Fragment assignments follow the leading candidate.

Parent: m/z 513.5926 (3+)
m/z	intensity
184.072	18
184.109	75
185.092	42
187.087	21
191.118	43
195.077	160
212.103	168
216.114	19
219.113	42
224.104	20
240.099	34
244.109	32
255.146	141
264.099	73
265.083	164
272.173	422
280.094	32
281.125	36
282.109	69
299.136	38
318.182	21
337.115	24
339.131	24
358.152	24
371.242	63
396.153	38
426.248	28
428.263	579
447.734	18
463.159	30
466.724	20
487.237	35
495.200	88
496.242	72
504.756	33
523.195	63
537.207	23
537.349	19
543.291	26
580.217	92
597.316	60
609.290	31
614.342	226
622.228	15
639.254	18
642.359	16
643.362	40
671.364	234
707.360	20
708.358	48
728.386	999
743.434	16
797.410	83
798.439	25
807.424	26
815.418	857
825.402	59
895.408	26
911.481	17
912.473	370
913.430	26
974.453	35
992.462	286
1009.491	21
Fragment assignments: y5-H2O^2 255.146 | y8-NH3 797.410 | y11^2 597.316 | y4 426.248
Sequences that fit:
* DMVEHLTVSTPPGR	60%
* RFTNNDMDSIVVK	5%
More than one peptide fits the precursor and some of the fragments.
Measured neutral mass: 1537.756 Da

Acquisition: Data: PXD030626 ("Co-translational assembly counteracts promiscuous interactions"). Sample species: Saccharomyces cerevisiae. Experimental condition: material: affinity pull-down eluate. Proteins were proteolysed with trypsin. The spectra were recorded on Orbitrap Fusion Lumos. Peaks come from MaxQuant's processed lists, in which most multiply charged fragments are given as 1+.